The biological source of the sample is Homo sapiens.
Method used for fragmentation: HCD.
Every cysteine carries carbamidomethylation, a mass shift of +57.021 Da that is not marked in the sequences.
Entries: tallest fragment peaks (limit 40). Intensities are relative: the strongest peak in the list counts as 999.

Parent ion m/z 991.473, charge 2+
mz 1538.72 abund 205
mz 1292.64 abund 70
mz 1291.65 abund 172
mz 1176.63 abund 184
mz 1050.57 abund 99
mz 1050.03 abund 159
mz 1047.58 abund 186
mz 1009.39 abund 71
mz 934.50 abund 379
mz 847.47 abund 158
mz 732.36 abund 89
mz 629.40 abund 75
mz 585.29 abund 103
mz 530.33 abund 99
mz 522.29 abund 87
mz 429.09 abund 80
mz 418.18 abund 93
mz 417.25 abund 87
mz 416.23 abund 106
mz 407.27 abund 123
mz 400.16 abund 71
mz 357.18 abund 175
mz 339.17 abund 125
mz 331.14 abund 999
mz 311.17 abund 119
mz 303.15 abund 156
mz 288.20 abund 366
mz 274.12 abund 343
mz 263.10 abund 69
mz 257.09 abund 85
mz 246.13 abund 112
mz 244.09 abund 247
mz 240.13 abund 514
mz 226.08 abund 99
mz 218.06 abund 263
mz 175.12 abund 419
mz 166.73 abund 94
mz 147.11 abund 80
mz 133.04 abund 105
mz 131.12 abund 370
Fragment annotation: 133.04: immonium C(cam), 175.12: y1, 218.06: internal-CG, 246.13: a2, 274.12: b2, 288.20: y2, 303.15: a3, 331.14: b3, 417.25: y3, 418.18: internal-CGIS, 530.33: y4, 629.40: y5, 847.47: y7, 934.50: y8, 1047.58: y9, 1176.63: y10, 1291.65: y11, 1538.72: y13
Rank 1: ICGISCDELSSMVLELR 0.99
Monoisotopic mass: 1980.9319 Da; Backbone bonds with an ion: 13 of 16; Protein: Thrombospondin-1 (THBS1, P07996); Position in protein: 269-285; Protein's organism: Homo sapiens; Precursor neutral mass: 1980.931 Da